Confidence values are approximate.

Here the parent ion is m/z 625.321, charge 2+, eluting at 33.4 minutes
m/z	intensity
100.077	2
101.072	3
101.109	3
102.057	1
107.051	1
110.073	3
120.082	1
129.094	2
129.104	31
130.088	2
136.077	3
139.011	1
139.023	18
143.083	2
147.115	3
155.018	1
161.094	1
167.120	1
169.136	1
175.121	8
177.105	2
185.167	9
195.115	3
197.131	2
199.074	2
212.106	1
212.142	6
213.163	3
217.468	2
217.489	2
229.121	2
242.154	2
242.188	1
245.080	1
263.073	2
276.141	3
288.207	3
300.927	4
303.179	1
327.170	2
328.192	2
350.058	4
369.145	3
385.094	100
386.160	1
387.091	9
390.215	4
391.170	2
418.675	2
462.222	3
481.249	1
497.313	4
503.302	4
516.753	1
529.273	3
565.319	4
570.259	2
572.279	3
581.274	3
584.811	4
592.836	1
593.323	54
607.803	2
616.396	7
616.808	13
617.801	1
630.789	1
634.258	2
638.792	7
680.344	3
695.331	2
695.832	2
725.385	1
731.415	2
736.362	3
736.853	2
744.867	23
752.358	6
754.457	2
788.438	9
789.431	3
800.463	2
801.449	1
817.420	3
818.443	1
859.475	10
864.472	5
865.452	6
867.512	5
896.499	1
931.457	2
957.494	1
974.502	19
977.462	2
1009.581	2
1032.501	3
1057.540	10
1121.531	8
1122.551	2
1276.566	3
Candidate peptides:
1. KM(+15.99)DAGDILSQR (99%)
Modified residues: oxidation on M2
Calculated monoisotopic mass: 1248.6132 Da
Intensity explained: 31%
Bond coverage: 10 of 10
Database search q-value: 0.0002
Protein's organism: Carnobacterium maltaromaticum
Measured neutral mass: 1248.627 Da
Identified fragments:
- 175.121: y1
- 303.179: y2
- 390.215: y3
- 503.302: y4
- 731.415: y6
- 788.438: y7
- 859.475: y8
- 974.502: y9
- 1121.531: y10
- 276.141: b2
- 391.170: b3
- 634.258: b6
- 1057.540: y10-CH4SO
- 212.142: b2-CH4SO
- 327.170: b3-CH4SO
- 570.259: b6-CH4SO
- 101.109: a1
- 593.323: precursor-CH4SO²⁺
- 616.808: precursor-NH3²⁺
- 101.072: immonium Q
Further peaks fit a co-eluting peptide: KLIEQAAPPGVK, 2+, precursor 625.89. Ions: y1 147.115, b2 242.188, y5 497.313, b7 754.457, y9 896.499, y10 1009.581

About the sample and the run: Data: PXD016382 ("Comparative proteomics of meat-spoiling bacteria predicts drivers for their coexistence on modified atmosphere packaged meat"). Five meat-spoiling bacteria (Brochothrix thermosphacta and four lactic acid bacteria of the genera Carnobacterium and Leuconostoc) were grown in a meat simulation medium under constant aeration with air, 100% N2, 30% CO2/70% O2 or 30% CO2/70% N2. The study asks how oxygen and carbon dioxide reshape each species' proteome, using label-free quantitative proteomics of exponential-phase cells from triplicate cultures. Sample conditions: material: bacterial cells; medium: meat simulation medium; time: exponential growth phase. Enzyme used for proteolysis: trypsin. The measurements used Q Exactive HF-X as the mass spectrometer and HCD for fragmentation.